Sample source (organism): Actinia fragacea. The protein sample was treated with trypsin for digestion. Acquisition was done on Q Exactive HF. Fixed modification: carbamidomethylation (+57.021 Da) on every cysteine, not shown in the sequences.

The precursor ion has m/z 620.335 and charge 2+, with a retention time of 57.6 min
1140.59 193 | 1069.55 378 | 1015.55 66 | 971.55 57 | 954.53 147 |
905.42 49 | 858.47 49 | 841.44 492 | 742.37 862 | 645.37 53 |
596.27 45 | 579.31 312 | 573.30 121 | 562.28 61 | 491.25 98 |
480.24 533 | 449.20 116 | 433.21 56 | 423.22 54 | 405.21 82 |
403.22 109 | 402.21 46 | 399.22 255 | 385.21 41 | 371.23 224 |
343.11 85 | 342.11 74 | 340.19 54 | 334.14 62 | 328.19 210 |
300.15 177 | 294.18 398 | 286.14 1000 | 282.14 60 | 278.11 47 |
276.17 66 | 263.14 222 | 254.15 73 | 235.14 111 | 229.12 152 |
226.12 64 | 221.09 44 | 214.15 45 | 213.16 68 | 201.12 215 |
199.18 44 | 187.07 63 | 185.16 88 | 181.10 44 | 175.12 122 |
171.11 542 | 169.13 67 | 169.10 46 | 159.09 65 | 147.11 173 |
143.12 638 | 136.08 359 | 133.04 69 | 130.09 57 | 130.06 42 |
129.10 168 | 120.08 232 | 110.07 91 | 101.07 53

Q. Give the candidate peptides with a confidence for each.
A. VADLVYVGEFK
Match probability: 99%

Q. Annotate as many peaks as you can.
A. 120.08 (F immonium), 129.10 (y1-H2O), 130.09 (y1-NH3), 136.08 (Y immonium), 143.12 (a2), 147.11 (y1), 171.11 (b2), 185.16 (internal LV-CO), 187.07 (internal AD), 201.12 (internal DL-CO), 213.16 (internal LV), 229.12 (internal DL), 235.14 (internal VY-CO), 263.14 (internal VY), 276.17 (y2-H2O), 286.14 (b3), 294.18 (y2), 300.15 (internal ADL), 328.19 (internal DLV), 334.14 (internal GEF), 371.23 (a4), 399.22 (b4), 405.21 (y3-H2O), 423.22 (y3), 433.21 (internal VGEF), 449.20 (internal YVGE), 480.24 (y4), 491.25 (internal DLVY), 562.28 (y5-NH3), 579.31 (y5), 742.37 (y6), 841.44 (y7), 954.53 (y8), 1069.55 (y9), 1140.59 (y10)